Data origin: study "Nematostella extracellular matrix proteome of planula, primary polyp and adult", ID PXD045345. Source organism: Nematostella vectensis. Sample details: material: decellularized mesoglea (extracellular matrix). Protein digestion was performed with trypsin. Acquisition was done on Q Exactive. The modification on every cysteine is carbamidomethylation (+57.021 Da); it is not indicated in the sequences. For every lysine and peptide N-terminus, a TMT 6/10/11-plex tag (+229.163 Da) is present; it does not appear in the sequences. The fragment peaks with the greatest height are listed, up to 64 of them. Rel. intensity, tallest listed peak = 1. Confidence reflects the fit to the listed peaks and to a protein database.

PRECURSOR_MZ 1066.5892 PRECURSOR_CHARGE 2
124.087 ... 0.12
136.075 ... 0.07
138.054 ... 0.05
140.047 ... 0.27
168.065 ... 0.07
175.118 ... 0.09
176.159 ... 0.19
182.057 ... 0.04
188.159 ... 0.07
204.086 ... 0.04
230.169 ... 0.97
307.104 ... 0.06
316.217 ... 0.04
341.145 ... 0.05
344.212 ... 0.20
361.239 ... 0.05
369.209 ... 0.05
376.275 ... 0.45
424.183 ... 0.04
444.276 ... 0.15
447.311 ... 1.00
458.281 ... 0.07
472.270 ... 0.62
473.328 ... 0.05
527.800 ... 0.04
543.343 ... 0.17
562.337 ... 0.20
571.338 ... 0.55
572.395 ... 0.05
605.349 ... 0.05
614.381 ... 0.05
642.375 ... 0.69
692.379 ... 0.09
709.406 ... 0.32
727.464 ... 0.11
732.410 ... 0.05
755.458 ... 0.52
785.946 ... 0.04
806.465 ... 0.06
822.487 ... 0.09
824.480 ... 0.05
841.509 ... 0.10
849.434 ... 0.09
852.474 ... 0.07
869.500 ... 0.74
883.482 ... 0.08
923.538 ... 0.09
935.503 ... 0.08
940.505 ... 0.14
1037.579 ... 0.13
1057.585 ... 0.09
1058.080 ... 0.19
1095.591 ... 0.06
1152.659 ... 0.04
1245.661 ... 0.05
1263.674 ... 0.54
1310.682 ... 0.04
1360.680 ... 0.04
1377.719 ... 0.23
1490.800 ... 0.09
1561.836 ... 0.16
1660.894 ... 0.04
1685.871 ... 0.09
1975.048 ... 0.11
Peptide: NQVALNPENTIFDAK
Reliability: 99%
Lower-ranked matches: none
Molecular formula: C89[13C]8H156N22[15N]2O29 | Theoretical neutral mass: 2131.1679 Da | Precursor mass error: -1.9 ppm | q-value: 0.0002 | Source protein: Heat shock protein 70 (NEMVEDRAFT_v1g234533, A7RV88) | Taxon: Nematostella vectensis | Precursor neutral mass: 2131.164 Da
Annotation: 230.169: tag ion, 316.217: a(1), 341.145: internal NPE, 344.212: b(1), 376.275: y(1), 444.276: a(2), 447.311: y(2), 472.270: b(2), 543.343: a(3), 562.337: y(3), 571.338: b(3), 614.381: a(4), 642.375: b(4), 692.379: y(4)-NH3, 709.406: y(4), 727.464: a(5), 755.458: b(5), 822.487: y(5), 841.509: a(6), 852.474: b(6)-NH3, 869.500: b(6), 923.538: y(6), 1037.579: y(7), 1057.585: p-H2O++, 1058.080: p-NH3++, 1095.591: b(8), 1245.661: y(9)-H2O, 1263.674: y(9), 1310.682: b(10), 1360.680: y(10)-NH3, 1377.719: y(10), 1490.800: y(11), 1561.836: y(12), 1660.894: y(13), 1685.871: b(13)